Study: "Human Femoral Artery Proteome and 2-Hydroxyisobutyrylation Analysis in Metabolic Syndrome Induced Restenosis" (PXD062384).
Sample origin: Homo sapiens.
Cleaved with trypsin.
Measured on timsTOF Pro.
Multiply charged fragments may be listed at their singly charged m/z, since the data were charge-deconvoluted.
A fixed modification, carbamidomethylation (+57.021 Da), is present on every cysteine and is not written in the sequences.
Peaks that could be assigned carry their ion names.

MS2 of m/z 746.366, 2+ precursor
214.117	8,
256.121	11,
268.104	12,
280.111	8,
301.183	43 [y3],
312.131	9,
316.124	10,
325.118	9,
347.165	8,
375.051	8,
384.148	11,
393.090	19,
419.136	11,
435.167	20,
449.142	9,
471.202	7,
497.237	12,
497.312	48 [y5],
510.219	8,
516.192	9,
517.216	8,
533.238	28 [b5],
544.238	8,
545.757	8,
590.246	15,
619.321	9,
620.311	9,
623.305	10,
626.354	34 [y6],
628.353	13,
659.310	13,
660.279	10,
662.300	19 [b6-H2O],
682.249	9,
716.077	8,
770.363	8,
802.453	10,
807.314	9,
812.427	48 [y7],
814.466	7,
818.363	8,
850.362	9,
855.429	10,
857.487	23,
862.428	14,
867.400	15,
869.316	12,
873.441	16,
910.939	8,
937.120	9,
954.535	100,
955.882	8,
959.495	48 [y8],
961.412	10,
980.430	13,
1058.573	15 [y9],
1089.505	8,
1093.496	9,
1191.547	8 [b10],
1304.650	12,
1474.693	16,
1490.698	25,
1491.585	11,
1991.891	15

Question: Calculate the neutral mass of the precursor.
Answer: The neutral mass is 1490.717 Da, from (m/z − 1.00728) × 2.

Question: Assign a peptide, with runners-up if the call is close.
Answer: STMNVFWEPVPGK (prob. 99%)

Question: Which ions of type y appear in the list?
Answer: y3, y5, y6, y7, y8 and y9.

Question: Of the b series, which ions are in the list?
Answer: b5 and b10.

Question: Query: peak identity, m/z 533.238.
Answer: The peak at m/z 533.238 comes from b5, that is, the first 5 residues (STMNV), charge 1+.